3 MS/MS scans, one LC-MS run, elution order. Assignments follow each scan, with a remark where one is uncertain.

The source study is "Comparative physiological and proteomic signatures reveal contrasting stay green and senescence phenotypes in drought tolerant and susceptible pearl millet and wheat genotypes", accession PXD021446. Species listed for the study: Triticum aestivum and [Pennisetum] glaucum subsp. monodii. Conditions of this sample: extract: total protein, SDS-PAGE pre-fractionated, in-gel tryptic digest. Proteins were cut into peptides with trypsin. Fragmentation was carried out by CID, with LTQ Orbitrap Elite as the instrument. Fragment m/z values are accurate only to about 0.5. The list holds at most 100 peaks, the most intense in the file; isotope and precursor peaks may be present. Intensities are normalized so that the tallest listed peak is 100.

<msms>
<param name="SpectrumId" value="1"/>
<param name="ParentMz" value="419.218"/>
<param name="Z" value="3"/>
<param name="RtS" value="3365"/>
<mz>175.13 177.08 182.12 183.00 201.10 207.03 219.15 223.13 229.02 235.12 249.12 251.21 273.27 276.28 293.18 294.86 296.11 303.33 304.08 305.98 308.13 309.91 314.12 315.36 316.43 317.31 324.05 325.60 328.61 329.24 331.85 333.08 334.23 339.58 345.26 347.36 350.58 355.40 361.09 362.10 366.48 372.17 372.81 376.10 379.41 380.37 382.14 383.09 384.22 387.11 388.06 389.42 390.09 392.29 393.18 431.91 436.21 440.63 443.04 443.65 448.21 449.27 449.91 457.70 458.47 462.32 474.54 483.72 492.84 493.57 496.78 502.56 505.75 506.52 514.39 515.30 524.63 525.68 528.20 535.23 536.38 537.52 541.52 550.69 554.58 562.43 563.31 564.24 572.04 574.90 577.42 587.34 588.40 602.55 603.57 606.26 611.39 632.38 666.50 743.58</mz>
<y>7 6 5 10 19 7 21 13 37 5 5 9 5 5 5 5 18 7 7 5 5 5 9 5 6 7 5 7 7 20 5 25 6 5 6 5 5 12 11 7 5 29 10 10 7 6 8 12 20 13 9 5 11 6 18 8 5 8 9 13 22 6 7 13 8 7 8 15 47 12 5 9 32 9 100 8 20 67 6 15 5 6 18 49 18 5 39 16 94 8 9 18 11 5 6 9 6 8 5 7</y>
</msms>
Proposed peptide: LDLK(+43.01)HASDGTR
Match confidence: likely, 80%
Observed mass: 1254.632 Da
Fragment assignments:
175.13,y1
333.08,y3
448.21,y4
535.23,y5
606.26,y6
372.17,y7^2
457.70,y8^2
514.39,y9^2
572.04,y10^2
229.02,b2
541.52,b10^2
201.10,a2
314.12,a3
449.27,y4 isotope
536.38,y5 isotope

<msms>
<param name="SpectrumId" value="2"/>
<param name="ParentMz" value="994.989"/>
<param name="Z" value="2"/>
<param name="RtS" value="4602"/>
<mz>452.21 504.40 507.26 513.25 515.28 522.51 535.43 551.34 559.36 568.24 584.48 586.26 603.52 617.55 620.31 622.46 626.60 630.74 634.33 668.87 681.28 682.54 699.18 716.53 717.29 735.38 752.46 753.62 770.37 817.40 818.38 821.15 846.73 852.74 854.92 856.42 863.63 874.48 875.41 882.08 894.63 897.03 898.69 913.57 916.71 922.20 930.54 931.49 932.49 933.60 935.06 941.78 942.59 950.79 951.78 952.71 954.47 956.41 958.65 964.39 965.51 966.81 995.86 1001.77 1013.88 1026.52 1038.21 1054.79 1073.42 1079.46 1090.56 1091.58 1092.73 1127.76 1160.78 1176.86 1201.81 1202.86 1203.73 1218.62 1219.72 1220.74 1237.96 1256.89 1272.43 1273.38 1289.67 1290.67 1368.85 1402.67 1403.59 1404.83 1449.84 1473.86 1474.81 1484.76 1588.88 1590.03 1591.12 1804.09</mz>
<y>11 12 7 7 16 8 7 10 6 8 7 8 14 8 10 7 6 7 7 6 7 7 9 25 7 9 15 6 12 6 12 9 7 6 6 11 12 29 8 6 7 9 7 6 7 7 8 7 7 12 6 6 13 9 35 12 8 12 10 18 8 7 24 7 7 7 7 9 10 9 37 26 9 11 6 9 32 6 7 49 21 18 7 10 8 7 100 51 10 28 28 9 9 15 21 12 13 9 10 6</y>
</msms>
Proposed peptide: SPNTDALAQDTGTLVNSAGR picked at isotope +1
Match confidence: confident, 99%
Source protein: Protein CROWDED NUCLEI 1 (CFC21_093363, A0A9R1MVE7) | Observed mass: 1987.963 Da (M+1 peak) | Order not fixed by the main ion series: S1-T4, D10-T11, L14-V15, N16-R20
Fragment assignments:
504.40,y5
716.53,y7
817.40,y8
874.48,y9
1090.56,y11
1218.62,y12
1289.67,y13
1402.67,y14
1473.86,y15
1588.88,y16
515.28,b5
586.26,b6
770.37,b8
1484.76,b15
856.42,y9-H2O
568.24,b6-H2O
681.28,b7-H2O
752.46,b8-H2O
753.62,b8-H2O isotope
875.41,y9 isotope
1091.58,y11 isotope
1219.72,y12 isotope
1290.67,y13 isotope
1403.59,y14 isotope
1590.03,y16 isotope

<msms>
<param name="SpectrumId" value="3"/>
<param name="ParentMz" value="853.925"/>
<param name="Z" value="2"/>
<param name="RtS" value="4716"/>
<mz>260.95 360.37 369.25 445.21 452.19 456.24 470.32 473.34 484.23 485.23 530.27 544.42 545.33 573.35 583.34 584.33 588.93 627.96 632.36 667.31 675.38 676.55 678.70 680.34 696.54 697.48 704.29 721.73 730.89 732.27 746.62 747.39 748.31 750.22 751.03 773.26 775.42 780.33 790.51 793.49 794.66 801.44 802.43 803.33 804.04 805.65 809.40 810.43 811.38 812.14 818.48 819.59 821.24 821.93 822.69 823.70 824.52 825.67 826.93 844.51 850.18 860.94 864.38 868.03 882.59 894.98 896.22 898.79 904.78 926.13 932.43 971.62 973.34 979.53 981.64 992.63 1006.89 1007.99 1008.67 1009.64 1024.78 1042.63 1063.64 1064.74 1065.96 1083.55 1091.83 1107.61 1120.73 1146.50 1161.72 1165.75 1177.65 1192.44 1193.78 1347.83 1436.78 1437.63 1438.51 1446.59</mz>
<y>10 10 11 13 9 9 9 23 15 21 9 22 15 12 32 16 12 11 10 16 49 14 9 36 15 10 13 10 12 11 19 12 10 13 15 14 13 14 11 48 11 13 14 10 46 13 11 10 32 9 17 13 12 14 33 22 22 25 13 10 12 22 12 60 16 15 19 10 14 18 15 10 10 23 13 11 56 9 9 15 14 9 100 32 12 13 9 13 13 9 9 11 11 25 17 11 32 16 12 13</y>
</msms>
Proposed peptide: VK(+43.01)DEEGYPAMALVNK
Match confidence: likely, 80%
Close rivals: (+43.01)-VKDEEGYPAMALVNK (unlikely, 10%)
Localization is not certain.
Observed mass: 1705.835 Da
Fragment assignments for the first candidate:
360.37,y3
473.34,y4
544.42,y5
675.38,y6
746.62,y7
1006.89,y9
1063.64,y10
1436.78,y13
864.38,b7
1347.83,b12
369.25,b3-NH3
1146.50,b10-NH3
676.55,y6 isotope
1007.99,y9 isotope
1064.74,y10 isotope
1437.63,y13 isotope